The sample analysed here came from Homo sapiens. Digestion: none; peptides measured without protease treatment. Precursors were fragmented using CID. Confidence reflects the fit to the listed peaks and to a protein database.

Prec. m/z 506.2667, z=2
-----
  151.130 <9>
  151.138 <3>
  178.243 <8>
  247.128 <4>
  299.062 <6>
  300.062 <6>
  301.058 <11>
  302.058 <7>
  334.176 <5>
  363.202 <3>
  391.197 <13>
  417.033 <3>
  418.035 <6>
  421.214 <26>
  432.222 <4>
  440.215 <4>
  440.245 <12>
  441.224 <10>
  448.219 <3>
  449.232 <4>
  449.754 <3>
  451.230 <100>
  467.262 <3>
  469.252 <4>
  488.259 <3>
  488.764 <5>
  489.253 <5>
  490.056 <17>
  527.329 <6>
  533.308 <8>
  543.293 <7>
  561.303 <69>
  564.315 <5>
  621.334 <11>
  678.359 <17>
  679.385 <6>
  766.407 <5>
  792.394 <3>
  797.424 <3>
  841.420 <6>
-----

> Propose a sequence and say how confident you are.
GLYGGLPPTH
Confidence: 0.99

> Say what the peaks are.
b3 (334.176) | a4 (363.202) | b4 (391.197) | y8^2 (421.214) | b5 (448.219) | y4 (451.230) | a6 (533.308) | b6-18 (543.293) | b6 (561.303) | y5 (564.315) | y6 (621.334) | y7 (678.359) | y8 (841.420)